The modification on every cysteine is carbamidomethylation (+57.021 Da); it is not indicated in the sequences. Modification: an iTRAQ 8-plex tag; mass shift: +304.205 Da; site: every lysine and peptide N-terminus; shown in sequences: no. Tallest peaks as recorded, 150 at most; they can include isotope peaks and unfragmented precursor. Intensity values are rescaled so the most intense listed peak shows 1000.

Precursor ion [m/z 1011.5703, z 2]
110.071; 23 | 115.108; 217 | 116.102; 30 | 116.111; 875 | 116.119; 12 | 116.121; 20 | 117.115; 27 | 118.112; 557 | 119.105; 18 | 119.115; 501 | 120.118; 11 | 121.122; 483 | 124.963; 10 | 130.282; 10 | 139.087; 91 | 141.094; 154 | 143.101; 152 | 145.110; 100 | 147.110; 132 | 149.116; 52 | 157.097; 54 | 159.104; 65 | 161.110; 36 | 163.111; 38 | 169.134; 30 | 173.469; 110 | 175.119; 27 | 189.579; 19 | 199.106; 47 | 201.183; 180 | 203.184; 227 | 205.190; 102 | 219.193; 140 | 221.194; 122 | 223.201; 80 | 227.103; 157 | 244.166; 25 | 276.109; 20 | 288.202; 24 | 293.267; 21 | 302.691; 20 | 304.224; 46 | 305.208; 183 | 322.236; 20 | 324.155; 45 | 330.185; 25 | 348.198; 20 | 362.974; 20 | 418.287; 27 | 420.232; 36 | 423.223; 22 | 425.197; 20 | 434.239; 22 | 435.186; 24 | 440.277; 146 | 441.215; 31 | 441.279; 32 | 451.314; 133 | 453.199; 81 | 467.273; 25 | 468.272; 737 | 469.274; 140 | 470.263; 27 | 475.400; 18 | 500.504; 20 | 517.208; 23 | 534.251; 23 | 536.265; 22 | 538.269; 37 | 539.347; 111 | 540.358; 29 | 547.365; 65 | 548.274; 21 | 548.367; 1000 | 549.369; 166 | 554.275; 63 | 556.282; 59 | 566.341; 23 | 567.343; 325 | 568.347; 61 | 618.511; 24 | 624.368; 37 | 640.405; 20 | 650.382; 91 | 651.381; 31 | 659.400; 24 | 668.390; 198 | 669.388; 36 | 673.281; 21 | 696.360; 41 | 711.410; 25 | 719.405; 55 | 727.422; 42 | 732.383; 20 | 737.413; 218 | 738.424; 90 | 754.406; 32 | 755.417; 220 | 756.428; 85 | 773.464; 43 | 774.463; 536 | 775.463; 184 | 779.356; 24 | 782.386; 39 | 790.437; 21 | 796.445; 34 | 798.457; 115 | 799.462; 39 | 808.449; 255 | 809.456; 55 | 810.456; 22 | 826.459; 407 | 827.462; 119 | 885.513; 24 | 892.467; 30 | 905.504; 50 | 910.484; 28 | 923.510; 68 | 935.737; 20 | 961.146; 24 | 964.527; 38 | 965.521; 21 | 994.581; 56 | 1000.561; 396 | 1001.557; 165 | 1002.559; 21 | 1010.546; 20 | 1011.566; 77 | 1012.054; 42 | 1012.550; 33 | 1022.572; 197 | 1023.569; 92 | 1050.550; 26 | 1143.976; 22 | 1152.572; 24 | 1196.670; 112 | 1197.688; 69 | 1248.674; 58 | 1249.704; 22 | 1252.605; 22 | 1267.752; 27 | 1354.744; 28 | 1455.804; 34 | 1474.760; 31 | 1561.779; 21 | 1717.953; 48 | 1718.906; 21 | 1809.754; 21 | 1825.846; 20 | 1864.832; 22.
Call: YVTSAPVPEPEPK
Chance of being right: 99%
Molecular formula: C79[13C]14H148N20[15N]2O27; Monoisotopic mass: 2021.1295 Da; Matched intensity: 71%; Backbone bonds with an ion: 10 of 12; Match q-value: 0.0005
Marked peaks: tag reporter = 115.108, tag reporter = 116.102, tag reporter = 116.111, tag reporter = 116.119, tag reporter = 116.121, tag reporter = 117.115, tag reporter = 118.112, tag reporter = 119.105, tag reporter = 119.115, tag reporter = 120.118, tag reporter = 121.122, internal PE-CO = 199.106, internal PE = 227.103, internal PEP = 324.155, internal PVPE = 423.223, a1 = 440.277, a1 iso1 = 441.279, y1 = 451.314, internal PEPE = 453.199, b1 = 468.272, b1 iso1 = 469.274, a2 = 539.347, y2 = 548.367, y2 iso1 = 549.369, b2 = 567.343, b2 iso1 = 568.347, a3 = 640.405, b3-H2O = 650.382, b3-H2O iso1 = 651.381, y3-H2O = 659.400, b3 = 668.390, b3 iso1 = 669.388, y11-H2O++ = 719.405, a4 = 727.422, b4-H2O = 737.413, b4 = 755.417, y4 = 774.463, y4 iso1 = 775.463, a5 = 798.457, a5 iso1 = 799.462, b5-H2O = 808.449, b5-H2O iso1 = 809.456, b5-H2O iso2 = 810.456, b5 = 826.459, b5 iso1 = 827.462, b6-H2O = 905.504, b6 = 923.510, a7 = 994.581, y6 = 1000.561, y6 iso1 = 1001.557, y6 iso2 = 1002.559, prec++ = 1011.566, b7 = 1022.572, b7 iso1 = 1023.569, y8 = 1196.670, b9 = 1248.674, y9-H2O = 1249.704, y10 = 1354.744, y11 = 1455.804, b11 = 1474.760

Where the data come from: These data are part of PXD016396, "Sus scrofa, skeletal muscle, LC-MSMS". Species: Sus scrofa domesticus. Recorded for this sample: run type: fraction series; strain: Duroc x Landrace x Large White crossbred; material: longissimus dorsi skeletal muscle; multiplexed diets: control (1.31% lysine), lysine deficiency (0.83% lysine), lysine rescue, pooled reference; fraction: 10. Enzymatic digestion was performed using trypsin. Fragmentation by HCD; spectra measured on Orbitrap Fusion.